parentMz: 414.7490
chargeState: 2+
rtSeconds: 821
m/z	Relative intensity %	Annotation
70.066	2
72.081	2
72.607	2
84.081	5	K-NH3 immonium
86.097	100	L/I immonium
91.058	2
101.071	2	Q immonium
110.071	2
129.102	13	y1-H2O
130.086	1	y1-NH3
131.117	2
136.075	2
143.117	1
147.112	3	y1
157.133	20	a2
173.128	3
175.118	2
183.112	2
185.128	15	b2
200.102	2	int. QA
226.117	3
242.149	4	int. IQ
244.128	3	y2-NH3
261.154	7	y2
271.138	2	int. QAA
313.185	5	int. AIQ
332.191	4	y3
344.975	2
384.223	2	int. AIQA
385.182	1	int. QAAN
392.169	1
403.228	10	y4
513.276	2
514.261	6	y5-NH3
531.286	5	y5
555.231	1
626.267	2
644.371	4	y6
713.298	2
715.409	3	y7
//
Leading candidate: LAIQAANK
Match probability: 0.99
PTMs: none; Calculated monoisotopic mass: 827.4865 Da; Taxon: Nitrospira moscoviensis; Order not fixed by the main ion series: none

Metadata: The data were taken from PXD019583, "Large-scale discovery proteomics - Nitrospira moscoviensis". Species sampled: Nitrospira moscoviensis. Conditions of this sample: run type: fraction series; strain: M-1; genome: NZ_CP011801.1; material: cells; medium: NOB mineral salts medium with nitrite; setting: membrane bioreactor, steady state; extract: soluble protein fraction, high pH reversed-phase fractionated; fraction: high pH fraction 3. The peptides result from digestion with trypsin. What were the spectra measured on? Q Exactive.